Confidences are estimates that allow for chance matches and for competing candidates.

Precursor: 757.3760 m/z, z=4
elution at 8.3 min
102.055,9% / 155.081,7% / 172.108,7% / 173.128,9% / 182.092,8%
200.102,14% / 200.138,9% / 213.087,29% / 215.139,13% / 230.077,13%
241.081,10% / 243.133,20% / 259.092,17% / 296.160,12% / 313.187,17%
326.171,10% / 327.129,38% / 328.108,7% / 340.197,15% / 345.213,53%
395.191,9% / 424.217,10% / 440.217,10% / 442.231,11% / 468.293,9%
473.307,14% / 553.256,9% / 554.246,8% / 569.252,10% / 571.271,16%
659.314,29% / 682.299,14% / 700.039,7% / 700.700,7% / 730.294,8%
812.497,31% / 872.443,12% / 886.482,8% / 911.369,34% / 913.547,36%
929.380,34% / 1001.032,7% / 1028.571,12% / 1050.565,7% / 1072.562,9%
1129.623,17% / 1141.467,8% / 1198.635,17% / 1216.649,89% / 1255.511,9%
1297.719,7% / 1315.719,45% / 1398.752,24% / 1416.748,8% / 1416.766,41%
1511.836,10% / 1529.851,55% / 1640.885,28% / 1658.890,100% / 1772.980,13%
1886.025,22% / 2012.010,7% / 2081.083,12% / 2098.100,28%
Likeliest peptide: QAIEEEGGDPDNIELTVSTDTPNKKPTK, probability 99%
Formula: C127H208N34O51; Calculated monoisotopic mass: 3025.4728 Da; Precursor error: +0.7 ppm; Intensity explained: 88%; Observed mass: 3025.475 Da
Labelled peaks: y3 345.213; y4 473.307; y7 812.497; y8 913.547; y9 1028.571; y10 1129.623; y11 1216.649; y12 1315.719; y13 1416.766; y14 1529.851; y15 1658.890; y16^2+ 886.482; y17 1886.025; y18^2+ 1001.032; y19 2098.100; y19^3+ 700.039; b2 200.102; b3 313.187; b4 442.231; b5 571.271; b9 929.380; b11 1141.467; b12 1255.511; y11-18 1198.635; y12-18 1297.719; y13-18 1398.752; y14-18 1511.836; y15-18 1640.885; y19-17 2081.083; b2-18 182.092; b3-17 296.160; b4-18 424.217; b5-18 553.256; b5-17 554.246; b6-18 682.299; b9-18 911.369; a2 172.108; internal DP 213.087; internal LT 215.139; internal DN 230.077; internal EE-18 241.081; internal IE 243.133; internal EE 259.092; internal PDN 327.129; internal PNK 340.197; internal PDNI 440.217; internal PNKK 468.293; internal PDNIE 569.252; immonium E 102.055

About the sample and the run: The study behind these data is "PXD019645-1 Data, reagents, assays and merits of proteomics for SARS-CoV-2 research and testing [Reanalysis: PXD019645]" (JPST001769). Cleavage enzyme: trypsin. Note that the instrument was Orbitrap Fusion Lumos.